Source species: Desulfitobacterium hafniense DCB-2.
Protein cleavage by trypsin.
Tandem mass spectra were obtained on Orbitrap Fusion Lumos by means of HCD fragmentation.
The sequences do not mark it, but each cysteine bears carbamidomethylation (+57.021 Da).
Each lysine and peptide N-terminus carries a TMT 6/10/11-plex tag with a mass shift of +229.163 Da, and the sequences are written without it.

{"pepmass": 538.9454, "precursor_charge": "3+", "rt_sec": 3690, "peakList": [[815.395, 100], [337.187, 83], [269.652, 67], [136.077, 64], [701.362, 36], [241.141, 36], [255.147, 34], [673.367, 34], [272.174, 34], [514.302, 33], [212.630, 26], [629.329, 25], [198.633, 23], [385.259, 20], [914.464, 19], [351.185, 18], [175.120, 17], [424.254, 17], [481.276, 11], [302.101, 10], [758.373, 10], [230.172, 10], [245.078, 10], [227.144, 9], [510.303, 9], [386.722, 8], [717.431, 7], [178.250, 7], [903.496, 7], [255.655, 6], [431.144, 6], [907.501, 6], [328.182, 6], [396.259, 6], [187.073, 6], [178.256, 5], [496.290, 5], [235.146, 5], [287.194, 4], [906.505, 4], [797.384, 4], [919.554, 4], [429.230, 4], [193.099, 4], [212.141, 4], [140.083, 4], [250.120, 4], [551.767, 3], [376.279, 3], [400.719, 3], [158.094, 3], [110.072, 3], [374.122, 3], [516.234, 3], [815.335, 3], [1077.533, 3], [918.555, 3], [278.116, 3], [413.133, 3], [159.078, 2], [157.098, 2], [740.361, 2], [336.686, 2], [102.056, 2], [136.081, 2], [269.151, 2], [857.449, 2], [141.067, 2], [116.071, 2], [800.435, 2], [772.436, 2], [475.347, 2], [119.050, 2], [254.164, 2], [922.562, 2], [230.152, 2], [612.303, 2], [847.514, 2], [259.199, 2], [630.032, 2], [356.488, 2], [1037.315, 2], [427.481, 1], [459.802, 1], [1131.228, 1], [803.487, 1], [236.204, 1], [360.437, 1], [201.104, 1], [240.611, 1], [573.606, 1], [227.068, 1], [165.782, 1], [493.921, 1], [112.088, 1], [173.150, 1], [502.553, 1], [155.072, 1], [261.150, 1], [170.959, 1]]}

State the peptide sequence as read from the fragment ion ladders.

In neutral form, the 3+ precursor at m/z 538.9454 has a mass of 1613.814 Da.

Reading from the C-terminal end, the y series starts at water plus a proton (19.018):
y1 175.120: +156.102 = R
y2 272.174: +97.054 = P
y3 385.259: +113.085 = L/I
y4 514.302: +129.043 = a gap consistent with E
y5 629.329: +115.027 = D
y6 758.373: +129.044 = E
y7 815.395: +57.022 = G
y8 914.464: +99.069 = V
y9 1077.533: +163.069 = Y
Step from the final y ion to the whole peptide (MH+): 537.29 = a gap, not read here

Start at 1.007 (a proton) and follow the b series from the N-terminus:
b1 287.194: +286.187 = G with the terminal +229.16
b2 424.254: +137.060 = H
b3 481.276: +57.022 = G
b5 701.362: +220.086 = perhaps G + Y (order unknown)
b6 800.435: +99.073 = V
b7 857.449: +57.014 = G

The complement of y 1077.533 lies 57.02 from b 481.276: G

What the steps support is GHGGYVGED<129.043>LPR; they leave the rest open. Read L as L or I.

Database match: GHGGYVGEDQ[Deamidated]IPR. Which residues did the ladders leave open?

- Q[Deamidated]: calculated 129.043, observed 129.043
The peptide's calculated mass is 1613.800 Da.

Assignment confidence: 99%
Annotated peaks: y7 (815.40), b4++ (269.65), imm. Y (136.08), b5 (701.36), b3++ (241.14), y2-NH3 (255.15), a5 (673.37), y2 (272.17), y4 (514.30), b2++ (212.63), y5 (629.33), y3 (385.26), y8 (914.46), b5++ (351.19), y1 (175.12), b2 (424.25), b3 (481.28), int GED (302.10), y6 (758.37), intact tag (230.17), int ED (245.08), int GEDQ[Deamidated] (431.14), a2 (396.26), int GE (187.07), y4-H2O (496.29), b1 (287.19), y7-H2O (797.38), b7++ (429.23), b6++ (400.72), y1-NH3 (158.09), imm. H (110.07), int EDQ[Deamidated] (374.12), y9 (1077.53), int GGY (278.12), int GE-CO (159.08), int VG (157.10), y6-H2O (740.36), imm. E (102.06), b7 (857.45), b6 (800.44), a6 (772.44), y2-H2O (254.16), y5-NH3 (612.30), a1 (259.20), int ED-H2O (227.07), imm. R-NH3 (112.09)